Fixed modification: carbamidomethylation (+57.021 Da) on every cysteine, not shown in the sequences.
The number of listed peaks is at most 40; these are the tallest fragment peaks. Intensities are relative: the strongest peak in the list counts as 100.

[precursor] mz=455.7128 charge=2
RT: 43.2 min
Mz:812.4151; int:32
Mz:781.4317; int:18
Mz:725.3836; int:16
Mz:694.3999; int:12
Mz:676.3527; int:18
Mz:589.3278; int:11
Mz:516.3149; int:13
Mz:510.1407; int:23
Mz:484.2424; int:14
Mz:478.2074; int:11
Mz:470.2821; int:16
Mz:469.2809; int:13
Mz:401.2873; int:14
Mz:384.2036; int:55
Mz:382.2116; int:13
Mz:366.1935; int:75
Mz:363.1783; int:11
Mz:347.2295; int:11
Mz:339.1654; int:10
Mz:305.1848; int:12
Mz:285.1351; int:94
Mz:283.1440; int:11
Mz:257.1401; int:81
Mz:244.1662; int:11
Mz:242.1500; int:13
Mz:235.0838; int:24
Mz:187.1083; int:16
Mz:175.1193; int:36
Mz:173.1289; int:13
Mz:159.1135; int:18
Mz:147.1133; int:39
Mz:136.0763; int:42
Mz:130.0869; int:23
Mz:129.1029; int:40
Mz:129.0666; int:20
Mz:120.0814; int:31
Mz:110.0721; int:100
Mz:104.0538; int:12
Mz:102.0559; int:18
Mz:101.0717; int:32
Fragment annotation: {"imm H": 110.0721, "y1": 175.1193, "b2": 235.0838, "y3": 401.2873, "b4": 510.1407, "y4": 516.3149, "y5": 676.3527}
Candidates: {"HD[Dehydrated]CDLLR": "tentative"}

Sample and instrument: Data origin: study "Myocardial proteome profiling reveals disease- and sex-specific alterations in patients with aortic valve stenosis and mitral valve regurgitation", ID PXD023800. The sample analysed here came from Homo sapiens. Digested with trypsin. Fragmentation method: HCD.